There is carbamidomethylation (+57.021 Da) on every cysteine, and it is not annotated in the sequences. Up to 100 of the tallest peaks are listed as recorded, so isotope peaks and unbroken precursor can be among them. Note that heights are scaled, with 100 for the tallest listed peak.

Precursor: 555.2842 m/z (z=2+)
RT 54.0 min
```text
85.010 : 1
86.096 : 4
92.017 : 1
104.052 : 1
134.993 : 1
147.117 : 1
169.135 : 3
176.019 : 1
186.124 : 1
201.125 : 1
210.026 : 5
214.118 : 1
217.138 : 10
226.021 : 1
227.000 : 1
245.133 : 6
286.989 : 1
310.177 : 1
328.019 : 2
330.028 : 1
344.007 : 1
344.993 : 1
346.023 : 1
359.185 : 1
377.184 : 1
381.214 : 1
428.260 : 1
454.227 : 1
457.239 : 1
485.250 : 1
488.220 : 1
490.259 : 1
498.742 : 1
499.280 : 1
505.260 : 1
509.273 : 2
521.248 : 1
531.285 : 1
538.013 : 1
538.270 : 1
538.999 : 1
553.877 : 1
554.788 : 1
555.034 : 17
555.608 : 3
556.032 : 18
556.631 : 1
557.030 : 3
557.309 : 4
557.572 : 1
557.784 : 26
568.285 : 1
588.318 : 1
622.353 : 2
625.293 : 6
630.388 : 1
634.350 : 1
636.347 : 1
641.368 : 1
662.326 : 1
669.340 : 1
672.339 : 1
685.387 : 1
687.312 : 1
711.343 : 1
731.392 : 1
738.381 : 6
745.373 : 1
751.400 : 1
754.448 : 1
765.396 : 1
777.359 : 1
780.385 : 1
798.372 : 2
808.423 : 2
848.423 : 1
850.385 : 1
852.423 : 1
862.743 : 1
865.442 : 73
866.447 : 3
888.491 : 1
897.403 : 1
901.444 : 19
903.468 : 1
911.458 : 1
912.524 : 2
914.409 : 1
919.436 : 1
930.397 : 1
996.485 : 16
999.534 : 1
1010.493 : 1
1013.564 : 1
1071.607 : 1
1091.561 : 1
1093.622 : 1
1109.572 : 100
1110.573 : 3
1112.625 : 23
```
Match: IMGGELGAAYK (confidence 0.99)
Modifications: none | Molecular formula: C49H80N12O15S | Intensity explained: 56% | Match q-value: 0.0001 | Neutral mass: 1108.554 Da | Residues whose order the peaks leave open: G7-A8, Y10-K11
What each peak is:
  310.177 y(2) +YK
  381.214 y(3) +A
  509.273 y(5) +GA
  622.353 y(6) +L
  751.400 y(7) +E
  808.423 y(8) +G
  865.442 y(9) +G
  996.485 y(10) +M
  498.742 y(10)++
  245.133 b(2) +IM
  488.220 b(5) +GGE
  848.423 y(9)-NH3
  217.138 a(2)
  1109.572 parent
  86.096 L/I immonium
  104.052 M immonium
  866.447 y(9) iso1
  1110.573 parent iso1

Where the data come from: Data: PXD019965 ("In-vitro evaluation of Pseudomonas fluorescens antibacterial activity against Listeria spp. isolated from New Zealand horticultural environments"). The analysed material came from Pseudomonas fluorescens. Cultures grown 24 h in BHI broth, pelleted; whole-cell lysates urea-denatured, cysteines alkylated with iodoacetamide, trypsin digested; nanoLC-MS/MS on TripleTOF 6600 with information-dependent acquisition, ProteinPilot search against UniProt P. fluorescens. Experimental condition: material: cells; medium: BHI broth; time: 24 h growth; extract: whole-cell lysate, tryptic digest. Protease used: trypsin. The peptides were measured on TripleTOF 6600.